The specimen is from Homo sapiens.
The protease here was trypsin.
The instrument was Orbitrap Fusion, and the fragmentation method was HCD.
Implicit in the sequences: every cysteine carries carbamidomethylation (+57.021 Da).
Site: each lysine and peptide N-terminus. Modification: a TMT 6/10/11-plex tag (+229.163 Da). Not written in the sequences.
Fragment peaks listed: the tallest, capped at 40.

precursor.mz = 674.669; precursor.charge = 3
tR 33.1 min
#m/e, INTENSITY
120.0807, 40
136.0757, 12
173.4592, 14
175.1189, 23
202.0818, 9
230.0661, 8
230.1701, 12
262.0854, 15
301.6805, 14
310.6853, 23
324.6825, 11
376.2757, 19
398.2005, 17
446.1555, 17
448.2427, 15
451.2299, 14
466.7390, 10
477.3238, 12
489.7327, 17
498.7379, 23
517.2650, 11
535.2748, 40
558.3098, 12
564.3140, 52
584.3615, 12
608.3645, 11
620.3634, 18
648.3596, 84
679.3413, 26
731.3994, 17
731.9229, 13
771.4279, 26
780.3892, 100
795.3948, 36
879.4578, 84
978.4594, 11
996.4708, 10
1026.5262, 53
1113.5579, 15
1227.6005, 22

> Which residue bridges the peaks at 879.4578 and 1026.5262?
For a gap of 147.0684, the match is phenylalanine (F), with residue mass 147.0684.

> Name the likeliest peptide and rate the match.
#1 AM(ox)SIM(ox)NSFVTDIFER (high, 99%)

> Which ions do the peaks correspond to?
175.1189 y1, 451.2299 y3, 564.3140 y4, 679.3413 y5, 780.3892 y6, 879.4578 y7, 1026.5262 y8, 1113.5579 y9, 1227.6005 y10, 448.2427 b2, 535.2748 b3, 648.3596 b4, 795.3948 b5, 996.4708 b7, 517.2650 b3-H2O, 584.3615 b4-CH4SO, 731.3994 b5-CH4SO, 978.4594 b7-H2O, 620.3634 a4, 202.0818 int NS, 262.0854 int M(ox)N, 120.0807 imm(F), 230.1701 tag ion